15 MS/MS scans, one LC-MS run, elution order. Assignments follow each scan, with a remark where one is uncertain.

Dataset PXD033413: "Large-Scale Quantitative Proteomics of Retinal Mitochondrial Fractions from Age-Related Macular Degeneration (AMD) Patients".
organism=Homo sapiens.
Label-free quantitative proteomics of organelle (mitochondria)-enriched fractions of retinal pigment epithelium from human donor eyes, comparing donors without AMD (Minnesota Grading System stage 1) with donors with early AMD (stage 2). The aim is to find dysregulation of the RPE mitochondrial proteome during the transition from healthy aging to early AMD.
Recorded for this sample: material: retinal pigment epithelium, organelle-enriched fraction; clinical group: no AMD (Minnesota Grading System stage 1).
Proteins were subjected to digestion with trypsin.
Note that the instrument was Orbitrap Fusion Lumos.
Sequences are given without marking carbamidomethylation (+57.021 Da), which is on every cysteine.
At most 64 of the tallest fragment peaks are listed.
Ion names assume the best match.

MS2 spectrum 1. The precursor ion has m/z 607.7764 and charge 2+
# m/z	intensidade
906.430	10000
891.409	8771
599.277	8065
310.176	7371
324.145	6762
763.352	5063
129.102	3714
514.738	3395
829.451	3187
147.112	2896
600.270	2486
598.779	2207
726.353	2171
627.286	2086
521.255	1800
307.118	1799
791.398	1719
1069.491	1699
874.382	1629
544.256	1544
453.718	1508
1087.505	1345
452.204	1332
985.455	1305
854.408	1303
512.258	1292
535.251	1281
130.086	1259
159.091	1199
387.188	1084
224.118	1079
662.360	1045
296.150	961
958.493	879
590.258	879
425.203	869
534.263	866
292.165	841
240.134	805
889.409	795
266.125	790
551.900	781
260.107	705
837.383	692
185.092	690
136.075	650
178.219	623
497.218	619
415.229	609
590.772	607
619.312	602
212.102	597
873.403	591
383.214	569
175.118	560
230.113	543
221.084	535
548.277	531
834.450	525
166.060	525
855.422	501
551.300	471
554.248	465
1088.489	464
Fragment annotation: 175.118 = y1 +R; 763.352 = y7; 891.409 = y8 +Q; 514.738 = y9(2+) +H; 324.145 = b2 +WH; 452.204 = b3 +Q; 873.403 = y8-18; 874.382 = y8-17; 296.150 = a2; 159.091 = Imm-W
Peptide call: WHQGVNCASR
Confidence: very likely
Close rivals: none close
Modifications: only the fixed ones
Formula: C50H75N19O15S
Precursor error: -2.3 ppm
Bonds covered: 4 of 9
Neutral mass: 1213.538 Da
Looks chimeric with: EKEPIAASTNR/2 at m/z 608.32, with 387.188 = b3; 548.277 = y5; 619.312 = y6; 829.451 = y8; 958.493 = y9

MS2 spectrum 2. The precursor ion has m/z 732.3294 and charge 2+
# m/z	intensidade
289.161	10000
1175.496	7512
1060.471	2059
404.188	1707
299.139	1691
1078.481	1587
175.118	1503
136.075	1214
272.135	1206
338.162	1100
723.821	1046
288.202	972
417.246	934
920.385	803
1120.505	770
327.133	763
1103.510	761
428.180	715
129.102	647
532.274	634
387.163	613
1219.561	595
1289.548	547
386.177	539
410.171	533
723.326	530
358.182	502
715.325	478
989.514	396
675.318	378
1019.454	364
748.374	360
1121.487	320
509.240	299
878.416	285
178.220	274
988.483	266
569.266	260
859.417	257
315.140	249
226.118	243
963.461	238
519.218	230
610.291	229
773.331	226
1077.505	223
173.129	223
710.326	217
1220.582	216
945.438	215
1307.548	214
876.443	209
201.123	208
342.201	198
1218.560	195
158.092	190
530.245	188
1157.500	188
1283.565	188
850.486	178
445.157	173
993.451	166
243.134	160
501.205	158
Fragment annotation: none made
Peptide call: none found
Neutral mass: 1462.644 Da

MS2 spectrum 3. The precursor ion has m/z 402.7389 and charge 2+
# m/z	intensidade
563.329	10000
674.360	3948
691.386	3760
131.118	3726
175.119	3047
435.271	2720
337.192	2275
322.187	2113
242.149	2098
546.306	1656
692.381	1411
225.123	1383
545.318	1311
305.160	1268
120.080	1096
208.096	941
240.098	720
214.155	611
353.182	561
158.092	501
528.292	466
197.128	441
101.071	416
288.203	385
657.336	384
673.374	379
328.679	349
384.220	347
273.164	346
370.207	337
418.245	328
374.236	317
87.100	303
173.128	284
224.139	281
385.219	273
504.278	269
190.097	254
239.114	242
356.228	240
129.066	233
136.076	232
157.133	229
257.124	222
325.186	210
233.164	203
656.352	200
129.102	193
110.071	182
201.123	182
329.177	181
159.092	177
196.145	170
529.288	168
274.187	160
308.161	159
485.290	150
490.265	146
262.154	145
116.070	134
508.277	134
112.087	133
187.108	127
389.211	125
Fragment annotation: none made
Peptide call: not identified
Neutral mass: 803.463 Da

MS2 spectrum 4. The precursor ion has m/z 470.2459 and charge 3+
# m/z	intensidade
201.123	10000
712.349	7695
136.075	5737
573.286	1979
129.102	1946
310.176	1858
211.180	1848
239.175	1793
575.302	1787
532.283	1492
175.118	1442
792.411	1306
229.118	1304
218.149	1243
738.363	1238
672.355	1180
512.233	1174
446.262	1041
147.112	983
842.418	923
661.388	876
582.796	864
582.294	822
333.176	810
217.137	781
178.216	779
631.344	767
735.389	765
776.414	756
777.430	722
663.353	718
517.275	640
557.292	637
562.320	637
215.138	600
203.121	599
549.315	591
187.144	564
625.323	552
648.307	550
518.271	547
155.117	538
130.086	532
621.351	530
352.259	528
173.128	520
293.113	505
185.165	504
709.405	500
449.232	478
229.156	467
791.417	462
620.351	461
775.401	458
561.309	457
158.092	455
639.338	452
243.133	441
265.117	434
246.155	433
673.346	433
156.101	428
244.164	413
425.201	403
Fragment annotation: none made
Peptide call: unassigned
Neutral mass: 1407.716 Da

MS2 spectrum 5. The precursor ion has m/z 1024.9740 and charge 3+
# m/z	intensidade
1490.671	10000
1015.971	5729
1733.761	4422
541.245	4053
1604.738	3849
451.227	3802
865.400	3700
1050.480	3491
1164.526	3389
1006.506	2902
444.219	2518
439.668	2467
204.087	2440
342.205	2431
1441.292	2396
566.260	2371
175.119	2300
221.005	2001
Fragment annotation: none made
Peptide call: unknown
Neutral mass: 3071.900 Da

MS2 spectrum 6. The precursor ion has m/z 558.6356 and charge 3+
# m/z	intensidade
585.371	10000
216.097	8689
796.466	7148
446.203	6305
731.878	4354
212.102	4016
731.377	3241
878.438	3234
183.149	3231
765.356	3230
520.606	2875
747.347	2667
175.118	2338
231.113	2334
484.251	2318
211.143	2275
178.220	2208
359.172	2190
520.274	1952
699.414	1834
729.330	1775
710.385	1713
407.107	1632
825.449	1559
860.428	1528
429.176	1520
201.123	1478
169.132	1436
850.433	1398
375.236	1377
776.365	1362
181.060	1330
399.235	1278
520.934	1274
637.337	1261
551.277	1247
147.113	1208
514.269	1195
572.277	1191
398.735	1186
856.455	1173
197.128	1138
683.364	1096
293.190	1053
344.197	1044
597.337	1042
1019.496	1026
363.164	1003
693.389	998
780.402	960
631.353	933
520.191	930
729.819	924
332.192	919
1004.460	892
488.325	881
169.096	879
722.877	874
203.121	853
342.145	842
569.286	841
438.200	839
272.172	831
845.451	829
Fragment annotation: 175.118 = y1 +R; 375.236 = y3 +LS; 488.325 = y4 +L; 585.371 = y5 +P; 293.190 = y5(2+); 699.414 = y6 +N; 796.466 = y7 +P; 398.735 = y7(2+); 765.356 = b8; 878.438 = b9 +L; 747.347 = b8-18; 860.428 = b9-18
Peptide call: ATHPPSSSLPNPLLSR
Confidence: very likely
Close rivals: none close
Modifications: none
Formula: C73H120N22O23
Precursor error: -2.8 ppm
Bonds covered: 7 of 15
Neutral mass: 1672.885 Da

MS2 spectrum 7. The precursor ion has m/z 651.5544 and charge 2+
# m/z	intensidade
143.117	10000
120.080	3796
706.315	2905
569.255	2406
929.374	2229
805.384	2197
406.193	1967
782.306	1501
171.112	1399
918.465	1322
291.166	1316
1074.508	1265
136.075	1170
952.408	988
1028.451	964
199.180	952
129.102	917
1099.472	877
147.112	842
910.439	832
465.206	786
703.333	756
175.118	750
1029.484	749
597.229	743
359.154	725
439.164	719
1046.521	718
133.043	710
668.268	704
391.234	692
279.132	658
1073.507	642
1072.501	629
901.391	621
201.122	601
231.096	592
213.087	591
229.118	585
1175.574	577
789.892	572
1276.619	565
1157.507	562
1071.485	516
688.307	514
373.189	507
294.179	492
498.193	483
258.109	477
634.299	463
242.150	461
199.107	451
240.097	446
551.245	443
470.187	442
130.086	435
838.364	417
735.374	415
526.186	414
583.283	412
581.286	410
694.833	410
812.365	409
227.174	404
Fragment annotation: none made
Peptide call: not identified
Neutral mass: 1301.094 Da

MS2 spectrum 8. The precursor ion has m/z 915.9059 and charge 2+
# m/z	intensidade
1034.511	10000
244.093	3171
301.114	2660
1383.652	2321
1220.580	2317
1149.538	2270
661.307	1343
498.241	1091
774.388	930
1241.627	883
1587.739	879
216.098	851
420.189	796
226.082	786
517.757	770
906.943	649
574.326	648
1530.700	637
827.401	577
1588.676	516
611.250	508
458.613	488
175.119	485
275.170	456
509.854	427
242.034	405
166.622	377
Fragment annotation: 175.119 = y1 +R; 498.241 = y4 +HEG; 661.307 = y5 +Y; 774.388 = y6 +L; 1034.511 = y8 +PY; 517.757 = y8(2+); 1149.538 = y9 +D; 1220.580 = y10 +A; 1383.652 = y11 +Y; 1530.700 = y12 +F; 1587.739 = y13 +G; 244.093 = b2 +NE; 301.114 = b3 +G; 611.250 = b5 +FY; 226.082 = b2-18; 216.098 = a2
Peptide call: NEGFYADPYLYHEGR
Confidence: near certain
Close rivals: none close
Modifications: none
Formula: C84H111N21O26
Precursor error: -2.0 ppm
Bonds covered: 10 of 14
Neutral mass: 1829.797 Da

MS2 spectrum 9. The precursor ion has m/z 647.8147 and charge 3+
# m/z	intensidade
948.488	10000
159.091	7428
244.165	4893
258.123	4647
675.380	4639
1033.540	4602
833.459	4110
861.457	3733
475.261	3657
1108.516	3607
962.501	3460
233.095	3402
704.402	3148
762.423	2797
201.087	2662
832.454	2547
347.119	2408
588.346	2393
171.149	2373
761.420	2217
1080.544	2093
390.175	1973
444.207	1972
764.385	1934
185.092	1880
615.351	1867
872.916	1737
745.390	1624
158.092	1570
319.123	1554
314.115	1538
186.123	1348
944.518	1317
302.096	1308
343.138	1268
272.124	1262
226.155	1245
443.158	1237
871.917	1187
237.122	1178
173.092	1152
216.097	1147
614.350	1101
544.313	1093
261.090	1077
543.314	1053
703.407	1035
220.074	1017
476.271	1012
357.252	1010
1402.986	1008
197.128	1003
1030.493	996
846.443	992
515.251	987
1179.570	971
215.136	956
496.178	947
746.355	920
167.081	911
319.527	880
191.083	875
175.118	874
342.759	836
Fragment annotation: none made
Peptide call: none found
Neutral mass: 1940.422 Da

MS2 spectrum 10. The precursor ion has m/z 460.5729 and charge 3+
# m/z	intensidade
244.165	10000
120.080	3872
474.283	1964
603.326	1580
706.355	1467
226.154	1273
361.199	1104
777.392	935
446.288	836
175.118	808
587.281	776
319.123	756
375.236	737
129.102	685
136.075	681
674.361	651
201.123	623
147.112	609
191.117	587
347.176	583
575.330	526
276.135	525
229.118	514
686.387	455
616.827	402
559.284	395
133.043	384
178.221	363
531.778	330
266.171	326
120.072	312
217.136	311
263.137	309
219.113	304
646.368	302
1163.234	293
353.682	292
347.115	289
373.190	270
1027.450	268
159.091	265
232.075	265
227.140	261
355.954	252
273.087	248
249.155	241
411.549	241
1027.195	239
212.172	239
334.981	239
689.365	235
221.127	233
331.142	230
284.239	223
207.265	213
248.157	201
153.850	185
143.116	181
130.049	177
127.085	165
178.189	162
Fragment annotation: 147.112 = y1 +K; 248.157 = y2 +T; 706.355 = y6; 353.682 = y6(2+); 777.392 = y7 +A; 603.326 = b6; 674.361 = b7 +A; 129.102 = y1-18
Peptide call: SMGLTLAESELTK
Confidence: very likely
Close rivals: none close
Modifications: none
Formula: C58H102N14O22S
Precursor error: -3.3 ppm
Bonds covered: 4 of 12
Neutral mass: 1378.697 Da

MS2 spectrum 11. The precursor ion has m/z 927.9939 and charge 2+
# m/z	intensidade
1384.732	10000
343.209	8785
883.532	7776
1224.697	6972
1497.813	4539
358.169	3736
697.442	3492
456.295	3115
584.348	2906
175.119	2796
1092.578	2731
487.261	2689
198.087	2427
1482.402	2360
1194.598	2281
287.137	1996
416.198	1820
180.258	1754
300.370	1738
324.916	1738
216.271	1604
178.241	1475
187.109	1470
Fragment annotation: 175.119 = y1 +R; 343.209 = y3 +PA; 456.295 = y4 +L; 584.348 = y5 +Q; 697.442 = y6 +L; 883.532 = y8 +SV; 1224.697 = y11 +NNL; 1384.732 = y12 +C; 1497.813 = y13 +L; 287.137 = b4; 358.169 = b5 +A; 198.087 = b3-18; 187.109 = int(SV)
Peptide call: GSAAALCNNLSVLQLPAR
Confidence: near certain
Close rivals: none close
Modifications: only the fixed ones
Formula: C78H135N25O25S
Precursor error: -2.7 ppm
Bonds covered: 10 of 17
Neutral mass: 1853.973 Da

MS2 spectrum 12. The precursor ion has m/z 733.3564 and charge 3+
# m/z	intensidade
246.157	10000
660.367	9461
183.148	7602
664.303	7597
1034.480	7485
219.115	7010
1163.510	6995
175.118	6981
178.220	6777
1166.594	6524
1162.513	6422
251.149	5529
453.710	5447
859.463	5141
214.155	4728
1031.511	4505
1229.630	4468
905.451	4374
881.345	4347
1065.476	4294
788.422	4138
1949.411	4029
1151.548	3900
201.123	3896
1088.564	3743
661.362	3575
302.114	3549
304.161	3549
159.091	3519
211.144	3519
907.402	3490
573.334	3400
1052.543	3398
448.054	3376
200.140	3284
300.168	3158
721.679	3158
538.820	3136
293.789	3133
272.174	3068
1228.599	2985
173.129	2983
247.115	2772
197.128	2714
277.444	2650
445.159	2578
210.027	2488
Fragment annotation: none made
Peptide call: unknown
Neutral mass: 2197.047 Da

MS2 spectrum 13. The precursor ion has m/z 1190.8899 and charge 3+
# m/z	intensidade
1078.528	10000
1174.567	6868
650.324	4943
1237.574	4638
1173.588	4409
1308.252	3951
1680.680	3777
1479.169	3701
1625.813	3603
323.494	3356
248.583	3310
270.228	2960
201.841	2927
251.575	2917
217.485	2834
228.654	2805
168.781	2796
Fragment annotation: none made
Peptide call: none found
Neutral mass: 3569.648 Da

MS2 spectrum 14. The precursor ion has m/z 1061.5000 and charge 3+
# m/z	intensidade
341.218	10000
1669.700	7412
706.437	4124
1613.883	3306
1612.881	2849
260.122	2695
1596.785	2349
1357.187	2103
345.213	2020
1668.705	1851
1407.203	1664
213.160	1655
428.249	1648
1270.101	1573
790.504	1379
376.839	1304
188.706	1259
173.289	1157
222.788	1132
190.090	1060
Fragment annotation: none made
Peptide call: unassigned
Neutral mass: 3181.478 Da

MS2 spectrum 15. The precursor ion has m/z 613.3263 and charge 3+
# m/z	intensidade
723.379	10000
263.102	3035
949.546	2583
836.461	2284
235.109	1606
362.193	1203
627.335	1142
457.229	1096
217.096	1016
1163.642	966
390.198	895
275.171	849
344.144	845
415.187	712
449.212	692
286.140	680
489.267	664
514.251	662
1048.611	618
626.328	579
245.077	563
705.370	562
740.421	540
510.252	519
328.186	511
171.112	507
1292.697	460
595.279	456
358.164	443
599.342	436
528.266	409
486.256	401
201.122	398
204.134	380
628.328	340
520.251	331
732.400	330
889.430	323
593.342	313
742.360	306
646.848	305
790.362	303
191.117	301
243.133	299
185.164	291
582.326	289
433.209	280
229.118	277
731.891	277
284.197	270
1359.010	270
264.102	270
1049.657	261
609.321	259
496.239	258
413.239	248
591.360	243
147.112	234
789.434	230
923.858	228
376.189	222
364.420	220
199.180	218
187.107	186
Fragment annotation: 147.112 = y1 +K; 204.134 = y2 +G; 275.171 = y3 +A; 390.198 = y4 +D; 489.267 = y5 +V; 626.328 = y6 +H; 723.379 = y7 +P; 362.193 = y7(2+); 836.461 = y8 +I; 949.546 = y9 +L; 1048.611 = y10 +V; 1163.642 = y11 +D; 582.326 = y11(2+); 1292.697 = y12 +E; 646.848 = y12(2+); 731.891 = y14(2+) +GL; 263.102 = b2 +FD; 376.189 = b3 +L; 433.209 = b4 +G; 790.362 = b7 +LED; 889.430 = b8 +V; 187.107 = y2-17; 705.370 = y7-18; 235.109 = a2; 171.112 = int(LG); 201.122 = int(DL-28); 229.118 = int(DL); 243.133 = int(LE); 245.077 = int(ED); 284.197 = int(LGL); 286.140 = int(DLG); 328.186 = int(DVL); 344.144 = int(EDV); 413.239 = int(LGLE); 449.212 = int(PHVD); 457.229 = int(LEDV); 520.251 = int(PHVDA)
Peptide call: FDLGLEDVLIPHVDAGK
Confidence: near certain
Close rivals: none close
Modifications: none
Formula: C84H132N20O26
Precursor error: -2.8 ppm
Bonds covered: 15 of 16
Neutral mass: 1836.957 Da